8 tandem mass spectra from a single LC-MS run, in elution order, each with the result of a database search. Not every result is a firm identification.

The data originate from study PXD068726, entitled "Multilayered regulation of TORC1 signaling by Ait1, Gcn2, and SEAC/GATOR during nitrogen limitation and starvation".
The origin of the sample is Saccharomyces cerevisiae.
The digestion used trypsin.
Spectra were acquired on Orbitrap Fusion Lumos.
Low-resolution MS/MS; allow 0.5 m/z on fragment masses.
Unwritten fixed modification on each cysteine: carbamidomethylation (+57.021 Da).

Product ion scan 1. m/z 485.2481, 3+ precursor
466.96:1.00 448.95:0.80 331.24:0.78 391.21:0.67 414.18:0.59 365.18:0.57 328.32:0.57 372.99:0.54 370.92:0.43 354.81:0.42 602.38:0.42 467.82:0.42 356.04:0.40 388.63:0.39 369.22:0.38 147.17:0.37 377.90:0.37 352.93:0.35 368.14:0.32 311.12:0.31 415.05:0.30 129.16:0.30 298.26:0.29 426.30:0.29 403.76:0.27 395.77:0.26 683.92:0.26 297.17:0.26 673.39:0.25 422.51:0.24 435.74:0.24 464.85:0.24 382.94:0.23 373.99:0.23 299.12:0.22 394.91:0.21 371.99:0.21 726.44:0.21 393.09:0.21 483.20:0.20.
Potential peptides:
1) KRSGS[+79.9663]NAAASLPSK	weak, 60%
2) KRS[+79.9663]GSNAAASLPSK	weak, 40%
Precursor neutral mass: 1452.722 Da
Identified fragments, taking the likeliest candidate: 331.24 y3+; 391.21 b7++; 372.99 y8++; 602.38 y6+; 147.17 y1+; 377.90 b8-H3PO4++; 129.16 y1-H2O+; 426.30 y4-H2O+; 673.39 y7+

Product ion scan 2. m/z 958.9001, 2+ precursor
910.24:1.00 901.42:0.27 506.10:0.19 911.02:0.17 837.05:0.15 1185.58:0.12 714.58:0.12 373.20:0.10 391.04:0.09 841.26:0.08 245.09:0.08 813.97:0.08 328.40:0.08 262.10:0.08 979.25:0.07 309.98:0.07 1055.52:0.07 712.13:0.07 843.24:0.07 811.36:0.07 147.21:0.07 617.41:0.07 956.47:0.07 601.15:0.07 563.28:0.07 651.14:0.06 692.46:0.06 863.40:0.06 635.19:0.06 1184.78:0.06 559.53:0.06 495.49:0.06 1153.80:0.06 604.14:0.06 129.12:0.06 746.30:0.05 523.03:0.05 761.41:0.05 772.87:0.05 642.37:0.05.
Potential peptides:
1) KRAASEES[+79.9663]DVEEDEDK	moderate, 65%
2) KRAAS[+79.9663]EESDVEEDEDK	very weak, 30%
Precursor neutral mass: 1915.786 Da
Identified fragments, taking the likeliest candidate: 910.24 parent-H3PO4++; 506.10 y4+; 837.05 b15-H3PO4++; 714.58 b13-H3PO4++; 373.20 y3-H2O+; 391.04 y3+; 841.26 b8-H3PO4+; 245.09 y2-NH3+; 262.10 y2+; 1055.52 b10-H3PO4+; 147.21 y1+; 956.47 b9-H3PO4+; 863.40 y7+; 635.19 y5+; 129.12 y1-H2O+

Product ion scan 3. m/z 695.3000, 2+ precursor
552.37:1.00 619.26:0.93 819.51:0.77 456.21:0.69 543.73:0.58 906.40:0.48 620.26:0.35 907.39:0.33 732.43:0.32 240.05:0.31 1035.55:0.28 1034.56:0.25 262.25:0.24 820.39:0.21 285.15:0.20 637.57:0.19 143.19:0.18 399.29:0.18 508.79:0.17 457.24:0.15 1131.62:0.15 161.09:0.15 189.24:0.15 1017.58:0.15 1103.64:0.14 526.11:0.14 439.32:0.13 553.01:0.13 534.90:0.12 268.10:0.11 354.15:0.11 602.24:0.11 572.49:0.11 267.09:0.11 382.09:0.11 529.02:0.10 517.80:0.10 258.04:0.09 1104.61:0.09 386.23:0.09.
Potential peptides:
1) TSS[+79.9663]QSSIYGHSR	strong, 95%
Calculated mass: 1388.5722 Da
Error: +9.5 ppm
Intensity explained: 71%
Precursor neutral mass: 1388.585 Da
Residues the ladder does not order: T1-S2, S11-R12
Identified fragments: 552.37 y10-H3PO4++; 619.26 y5+; 819.51 y7+; 456.21 y4+; 906.40 y8+; 620.26 y5+ iso1; 907.39 y8+ iso1; 732.43 y6+; 1034.56 y9+; 262.25 y2+; 820.39 y7+ iso1; 399.29 y3+; 508.79 y9-H2O++; 457.24 y4+ iso1; 161.09 a2+; 189.24 b2+; 1017.58 y9-NH3+; 1103.64 y10-H3PO4+; 439.32 y4-NH3+; 602.24 y5-NH3+; 517.80 y9++; 258.04 b3-H3PO4+; 1104.61 y10-H3PO4+ iso1; 386.23 b4-H3PO4+

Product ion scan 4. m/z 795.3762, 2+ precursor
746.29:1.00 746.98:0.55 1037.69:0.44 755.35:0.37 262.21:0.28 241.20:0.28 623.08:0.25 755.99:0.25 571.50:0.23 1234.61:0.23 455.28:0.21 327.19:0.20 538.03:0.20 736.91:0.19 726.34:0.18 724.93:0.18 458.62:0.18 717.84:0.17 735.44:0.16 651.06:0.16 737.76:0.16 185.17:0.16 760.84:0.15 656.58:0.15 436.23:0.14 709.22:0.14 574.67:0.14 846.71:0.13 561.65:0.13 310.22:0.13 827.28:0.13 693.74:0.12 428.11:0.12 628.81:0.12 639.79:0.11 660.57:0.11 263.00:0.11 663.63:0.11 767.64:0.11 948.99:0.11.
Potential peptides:
1) TRS[+79.9663]QPIAYTTESR	strong, 95%
Calculated mass: 1588.7247 Da
Error: +8.3 ppm
Intensity explained: 33%
Precursor neutral mass: 1588.738 Da
Residues the ladder does not order: T1-Q4, P5-I6, A7-E11, S12-R13
Identified fragments: 746.29 parent-H3PO4++; 1037.69 y9+; 262.21 y2+; 241.20 b2-NH3+; 1234.61 y11-H3PO4+; 455.28 b4-H3PO4+; 327.19 b3-H3PO4+; 827.28 y7+

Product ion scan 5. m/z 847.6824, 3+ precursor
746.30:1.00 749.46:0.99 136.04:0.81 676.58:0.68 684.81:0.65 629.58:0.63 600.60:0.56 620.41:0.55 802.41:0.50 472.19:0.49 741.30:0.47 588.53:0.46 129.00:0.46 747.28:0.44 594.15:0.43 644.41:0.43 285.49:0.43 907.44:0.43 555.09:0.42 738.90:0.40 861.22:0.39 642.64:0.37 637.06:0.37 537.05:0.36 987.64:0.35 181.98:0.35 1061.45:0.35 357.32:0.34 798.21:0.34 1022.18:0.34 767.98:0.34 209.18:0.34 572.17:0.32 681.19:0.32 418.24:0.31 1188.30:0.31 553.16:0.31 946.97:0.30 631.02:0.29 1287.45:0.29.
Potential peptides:
1) RNSM[+15.9949]DDASTDQY[+79.9663]SLDPGDSDKK	very weak, 30%
2) RNSM[+15.9949]DDAS[+79.9663]TDQYSLDPGDSDKK	very weak, 25%
3) RNSM[+15.9949]DDAST[+79.9663]DQYSLDPGDSDKK	very weak, 15%
4) RNSM[+15.9949]DDASTDQYS[+79.9663]LDPGDSDKK	very weak, 10%
Precursor neutral mass: 2540.025 Da
Identified fragments, taking the likeliest candidate: 746.30 y7+; 136.04 b2++; 129.00 a1+ or y1-H2O+; 747.28 y7+ iso1; 555.09 b10++; 861.22 y8+; 1061.45 y10+; 946.97 b16++; 631.02 y6-H2O+; 1287.45 y11-NH3+

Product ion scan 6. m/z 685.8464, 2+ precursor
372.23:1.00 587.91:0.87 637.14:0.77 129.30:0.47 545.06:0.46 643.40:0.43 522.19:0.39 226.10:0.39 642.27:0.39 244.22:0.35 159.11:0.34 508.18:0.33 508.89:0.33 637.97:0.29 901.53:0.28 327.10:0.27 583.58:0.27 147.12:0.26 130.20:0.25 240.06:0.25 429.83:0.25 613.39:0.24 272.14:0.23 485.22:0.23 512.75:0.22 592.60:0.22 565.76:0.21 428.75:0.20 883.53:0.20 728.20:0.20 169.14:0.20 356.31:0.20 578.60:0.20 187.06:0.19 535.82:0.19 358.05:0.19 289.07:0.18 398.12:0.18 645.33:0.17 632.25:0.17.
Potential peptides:
1) VSAS[+79.9663]FADKLPQK	strong, 95%
Calculated mass: 1369.6643 Da
Error: +10.2 ppm
Intensity explained: 36%
Precursor neutral mass: 1369.678 Da
Residues the ladder does not order: V1-S2, A3-A6, P10-Q11
Identified fragments: 372.23 y3+; 637.14 parent-H3PO4++; 643.40 b6+; 159.11 a2+; 901.53 b9-H3PO4+; 327.10 b4-H3PO4+; 147.12 y1+; 240.06 b3-H2O+; 613.39 y5+; 485.22 y4+; 169.14 b2-H2O+; 187.06 b2+

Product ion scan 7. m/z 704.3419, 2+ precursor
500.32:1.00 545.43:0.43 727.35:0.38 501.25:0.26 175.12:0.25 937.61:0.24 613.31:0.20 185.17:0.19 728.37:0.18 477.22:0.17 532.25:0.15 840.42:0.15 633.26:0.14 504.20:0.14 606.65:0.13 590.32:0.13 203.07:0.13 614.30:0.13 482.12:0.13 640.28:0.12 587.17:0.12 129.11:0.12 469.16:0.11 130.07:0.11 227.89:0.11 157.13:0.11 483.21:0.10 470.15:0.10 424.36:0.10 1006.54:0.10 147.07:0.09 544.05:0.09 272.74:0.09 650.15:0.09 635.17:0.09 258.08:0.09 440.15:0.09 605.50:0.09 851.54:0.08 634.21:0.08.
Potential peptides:
1) TTTS[+79.9663]PINIPGGNR	strong, 90%
2) TTT[+79.9663]SPINIPGGNR	very weak, 5%
Calculated mass: 1406.6555 Da
Error: +9.8 ppm
Intensity explained: 50%
Precursor neutral mass: 1406.669 Da
Residues the ladder does not order: T3-S4, P9-R13
Identified fragments, taking the likeliest candidate: 500.32 y5+; 727.35 y7+; 501.25 y5+ iso1; 175.12 y1+ or a2+; 937.61 y9+; 613.31 y6+; 185.17 b2-H2O+; 728.37 y7+ iso1; 840.42 y8+; 203.07 b2+; 469.16 y9++; 157.13 y1-H2O+; 1006.54 y10-H3PO4+

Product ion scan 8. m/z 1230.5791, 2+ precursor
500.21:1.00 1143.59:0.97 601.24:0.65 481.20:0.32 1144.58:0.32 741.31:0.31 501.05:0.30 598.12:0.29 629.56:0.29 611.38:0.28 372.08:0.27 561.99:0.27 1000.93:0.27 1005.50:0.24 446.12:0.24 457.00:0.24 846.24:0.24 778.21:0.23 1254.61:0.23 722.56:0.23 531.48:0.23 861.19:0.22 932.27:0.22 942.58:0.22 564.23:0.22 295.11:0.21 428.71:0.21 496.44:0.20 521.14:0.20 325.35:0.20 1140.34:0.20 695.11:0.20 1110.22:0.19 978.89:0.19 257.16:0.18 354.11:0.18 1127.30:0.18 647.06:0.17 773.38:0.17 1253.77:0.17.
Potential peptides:
1) SGSTNS[+79.9663]LYDLAQPSLSSATPQQK	very weak, 25%
2) S[+79.9663]GSTNSLYDLAQPSLSSATPQQK	very weak, 20%
3) SGSTNSLY[+79.9663]DLAQPSLSSATPQQK	very weak, 20%
4) SGS[+79.9663]TNSLYDLAQPSLSSATPQQK	very weak, 15%
Precursor neutral mass: 2459.144 Da
Identified fragments, taking the likeliest candidate: 500.21 y4+; 1143.59 y11+; 601.24 y5+; 1144.58 y11+ iso1; 741.31 y7-H2O+; 501.05 y4+ iso1; 1005.50 b9+; 846.24 y8+; 1254.61 y12-NH3+; 257.16 y2-H2O+